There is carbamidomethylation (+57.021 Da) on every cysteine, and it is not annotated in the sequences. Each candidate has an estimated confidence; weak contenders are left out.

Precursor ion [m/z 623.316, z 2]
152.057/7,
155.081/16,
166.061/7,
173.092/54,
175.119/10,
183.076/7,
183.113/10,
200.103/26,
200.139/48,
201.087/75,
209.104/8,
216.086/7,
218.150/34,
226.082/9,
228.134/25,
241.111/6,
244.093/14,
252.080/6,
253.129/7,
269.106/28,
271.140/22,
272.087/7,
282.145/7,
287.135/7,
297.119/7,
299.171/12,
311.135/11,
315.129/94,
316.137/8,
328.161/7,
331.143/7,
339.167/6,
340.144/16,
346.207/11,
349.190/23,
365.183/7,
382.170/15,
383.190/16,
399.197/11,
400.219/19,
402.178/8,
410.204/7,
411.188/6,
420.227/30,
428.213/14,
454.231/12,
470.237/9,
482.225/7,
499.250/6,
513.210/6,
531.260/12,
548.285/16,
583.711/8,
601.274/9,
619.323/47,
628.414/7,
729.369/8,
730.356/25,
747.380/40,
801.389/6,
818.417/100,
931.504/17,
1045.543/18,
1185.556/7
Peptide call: AENLAQAQAMAK
Estimated probability: 99%
Formula: C51H88N16O18S | Share of listed intensity explained: 75% | Bond coverage: 9 of 11 | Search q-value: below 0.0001 | Protein match: ABC transporter, ATP-binding protein (SPO2446, Q5LQP2) | Protein positions: 236-247 | Neutral mass: 1244.617 Da | Stretches of unproven order: A1-E2, A11-K12
Explained peaks: a2 (173.092); b2-18 (183.076); AQ internal (200.103); y2-18 (200.139); b2 (201.087); y2 (218.150); EN-18 internal (226.082); NL internal (228.134); EN internal (244.093); AQA internal (271.140); a3 (287.135); b3-18 (297.119); NLA internal (299.171); b3 (315.129); QAQ internal (328.161); QAM internal (331.143); y3 (349.190); AQAQ internal (399.197); a4 (400.219); AQAM internal (402.178); b4-18 (410.204); b4-17 (411.188); y4 (420.227); b4 (428.213); b5-17 (482.225); b5 (499.250); y5-17 (531.260); y5 (548.285); y6 (619.323); y7-17 (730.356); y7 (747.380); y8-17 (801.389); y8 (818.417); y9 (931.504); y10 (1045.543)

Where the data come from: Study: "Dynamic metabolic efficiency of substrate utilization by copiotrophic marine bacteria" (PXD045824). Species listed for the study: Alteromonas macleodii and Ruegeria pomeroyi DSS-3. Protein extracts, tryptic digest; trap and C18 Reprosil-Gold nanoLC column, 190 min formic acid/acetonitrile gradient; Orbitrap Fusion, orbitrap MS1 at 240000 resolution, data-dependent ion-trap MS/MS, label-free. The digest was prepared with trypsin. The mass spectrometer used for acquisition was Orbitrap Fusion.